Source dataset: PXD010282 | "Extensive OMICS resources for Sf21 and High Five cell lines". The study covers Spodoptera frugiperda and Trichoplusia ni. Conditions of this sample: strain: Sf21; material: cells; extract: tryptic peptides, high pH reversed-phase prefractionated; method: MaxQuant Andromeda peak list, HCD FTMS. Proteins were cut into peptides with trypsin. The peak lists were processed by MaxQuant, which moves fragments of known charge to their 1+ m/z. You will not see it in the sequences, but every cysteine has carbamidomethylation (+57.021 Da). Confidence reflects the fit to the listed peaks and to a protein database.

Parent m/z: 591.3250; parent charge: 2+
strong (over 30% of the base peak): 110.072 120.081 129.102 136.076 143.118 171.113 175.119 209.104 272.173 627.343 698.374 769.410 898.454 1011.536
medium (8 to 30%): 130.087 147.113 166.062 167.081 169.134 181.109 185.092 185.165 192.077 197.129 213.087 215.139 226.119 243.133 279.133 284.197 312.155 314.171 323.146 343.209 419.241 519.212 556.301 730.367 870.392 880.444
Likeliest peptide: AVIEAAAHFPR (0.99)
Elemental formula: C54H84N16O14
Mass error: +0.1 ppm
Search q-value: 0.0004
Order not shown by the fragments: A1-V2
Assignments:
110.07  imm H
120.08  imm F
143.12  a2
171.11  b2
175.12  y1
181.11  internal AH-28
209.10  internal AH
215.14  internal IE-28
243.13  internal IE
272.17  y2
284.20  b3
314.17  y5^2
419.24  y3
556.30  y4
627.34  y5
698.37  y6
769.41  y7
880.44  y8-18
898.45  y8
1011.54  y9